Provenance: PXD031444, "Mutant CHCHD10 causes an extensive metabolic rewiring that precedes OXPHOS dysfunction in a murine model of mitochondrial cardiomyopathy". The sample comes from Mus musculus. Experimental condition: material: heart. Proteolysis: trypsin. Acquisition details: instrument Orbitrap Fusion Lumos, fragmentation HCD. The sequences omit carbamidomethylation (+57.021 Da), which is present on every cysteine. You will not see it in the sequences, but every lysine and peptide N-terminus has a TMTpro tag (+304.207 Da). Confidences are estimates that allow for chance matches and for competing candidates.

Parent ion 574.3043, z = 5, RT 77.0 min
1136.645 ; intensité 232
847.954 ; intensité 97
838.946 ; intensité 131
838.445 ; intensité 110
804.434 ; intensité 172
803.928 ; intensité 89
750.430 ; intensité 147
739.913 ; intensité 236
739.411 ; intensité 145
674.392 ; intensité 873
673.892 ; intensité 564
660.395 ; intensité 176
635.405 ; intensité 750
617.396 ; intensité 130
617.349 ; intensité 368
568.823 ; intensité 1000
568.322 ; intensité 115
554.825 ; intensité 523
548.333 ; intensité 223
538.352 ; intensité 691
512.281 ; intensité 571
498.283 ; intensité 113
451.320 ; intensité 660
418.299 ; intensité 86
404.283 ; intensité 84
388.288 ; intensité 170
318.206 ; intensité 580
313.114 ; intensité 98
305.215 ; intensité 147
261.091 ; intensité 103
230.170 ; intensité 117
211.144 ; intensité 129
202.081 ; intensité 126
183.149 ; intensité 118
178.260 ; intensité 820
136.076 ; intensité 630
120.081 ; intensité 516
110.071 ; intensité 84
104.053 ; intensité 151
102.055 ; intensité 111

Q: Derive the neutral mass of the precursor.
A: Neutral mass = 5 × (m/z − 1.00728) = 2866.485 Da.

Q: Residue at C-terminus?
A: That is lysine (K).

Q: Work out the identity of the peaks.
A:
451.32 → y1 +K
538.35 → y2 +S
635.41 → y3 +P
318.21 → y3(2+)
750.43 → y4 +D
512.28 → b6(2+)
1136.65 → b7 +L
568.82 → b7(2+)
617.35 → b8(2+) +P
673.89 → b9(2+) +I
739.41 → b10(2+) +M
803.93 → b11(2+) +E
617.40 → y3-H2O
838.45 → b12-H2O(2+)
183.15 → int LP-CO
202.08 → int SN
211.14 → int LP
261.09 → int ME
102.06 → immonium E
104.05 → immonium M
120.08 → immonium F
136.08 → immonium Y
305.22 → cleaved tag
674.39 → b9(2+) M+1
739.91 → b10(2+) M+1
804.43 → b11(2+) M+1
838.95 → b12-H2O(2+) M+1

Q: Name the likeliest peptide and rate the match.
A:
* YREVNGLPIMESNYFDPSK - 99%

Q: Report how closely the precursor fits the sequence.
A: Computed m/z 574.3037, giving +1.1 ppm error.